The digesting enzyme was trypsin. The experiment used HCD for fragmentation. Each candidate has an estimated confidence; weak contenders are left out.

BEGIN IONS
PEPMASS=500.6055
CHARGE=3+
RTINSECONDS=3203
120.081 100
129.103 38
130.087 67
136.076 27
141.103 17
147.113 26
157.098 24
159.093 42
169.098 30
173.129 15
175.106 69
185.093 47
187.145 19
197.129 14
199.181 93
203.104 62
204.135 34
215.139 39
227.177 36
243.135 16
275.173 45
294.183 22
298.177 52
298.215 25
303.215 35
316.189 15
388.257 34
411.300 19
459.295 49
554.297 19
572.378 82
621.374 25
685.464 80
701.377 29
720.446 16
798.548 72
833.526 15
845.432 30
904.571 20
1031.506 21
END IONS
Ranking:
1. LILEWGSPWDKR (prob. 90%)
Modifications: none | Molecular formula: C71H106N18O18 | Theoretical neutral mass: 1498.7932 Da | Precursor error: +0.9 ppm | Share of listed intensity explained: 19% | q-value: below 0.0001 | Observed mass: 1498.795 Da
Interpreted peaks:
- y2, 303.215
- y5, 701.377
- y7, 845.432
- y8, 1031.506
- b2, 227.177
- a2, 199.181
- imm. W, 159.093
Probable second peptide in the scan: TTLLLALAGK, charge 2, m/z 500.82; its peaks: y1 147.113, b2 203.104, y2 204.135, y3 275.173, b3 316.189, y4 388.257, y5 459.295, y6 572.378, y7 685.464, y8 798.548